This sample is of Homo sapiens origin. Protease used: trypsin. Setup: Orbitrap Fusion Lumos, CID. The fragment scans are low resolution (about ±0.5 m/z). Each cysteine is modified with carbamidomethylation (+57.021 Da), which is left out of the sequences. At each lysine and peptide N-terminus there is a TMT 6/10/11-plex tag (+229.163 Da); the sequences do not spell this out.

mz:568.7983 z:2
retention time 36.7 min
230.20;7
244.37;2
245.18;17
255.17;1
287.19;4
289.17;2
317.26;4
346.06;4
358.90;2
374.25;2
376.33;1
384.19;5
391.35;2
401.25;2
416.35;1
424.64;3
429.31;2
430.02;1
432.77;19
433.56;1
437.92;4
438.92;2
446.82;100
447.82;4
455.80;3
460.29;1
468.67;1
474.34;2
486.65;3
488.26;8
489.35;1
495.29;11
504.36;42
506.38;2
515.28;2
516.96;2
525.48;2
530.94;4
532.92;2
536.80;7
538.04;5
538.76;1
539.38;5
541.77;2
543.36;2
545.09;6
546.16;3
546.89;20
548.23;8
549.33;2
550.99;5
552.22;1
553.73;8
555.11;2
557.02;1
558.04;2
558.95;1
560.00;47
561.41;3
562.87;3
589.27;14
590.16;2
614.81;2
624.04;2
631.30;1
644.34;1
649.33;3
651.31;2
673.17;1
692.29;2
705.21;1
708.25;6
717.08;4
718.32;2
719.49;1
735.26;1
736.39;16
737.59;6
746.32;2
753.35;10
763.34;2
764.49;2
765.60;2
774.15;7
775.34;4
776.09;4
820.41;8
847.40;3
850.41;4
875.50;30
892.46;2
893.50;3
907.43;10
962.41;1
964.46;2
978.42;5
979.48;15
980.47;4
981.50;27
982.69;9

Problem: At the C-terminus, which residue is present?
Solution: Glutamate [E].

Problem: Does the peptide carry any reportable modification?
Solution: Nope.

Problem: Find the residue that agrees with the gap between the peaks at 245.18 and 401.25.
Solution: They sit 156.07 apart, and that matches arginine (R) (residue mass 156.10).

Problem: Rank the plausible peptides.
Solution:
1) SGNTFRPE - 99%

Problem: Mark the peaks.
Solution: 446.82 (b6^2+); 560.00 (parent-18^2+); 875.50 (b6-17); 245.18 (y2); 736.39 (b5); 589.27 (b4); 495.29 (b7^2+); 820.41 (y7); 548.23 (y4); 488.26 (b3); 384.19 (y3-17); 317.26 (b1); 649.33 (y5); 892.46 (b6); 763.34 (y6); 374.25 (b2); 401.25 (y3); 549.33 (y4 isotope); 590.16 (b4 isotope); 489.35 (b3 isotope)

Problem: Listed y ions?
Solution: y2, y3, y4, y5, y6 and y7.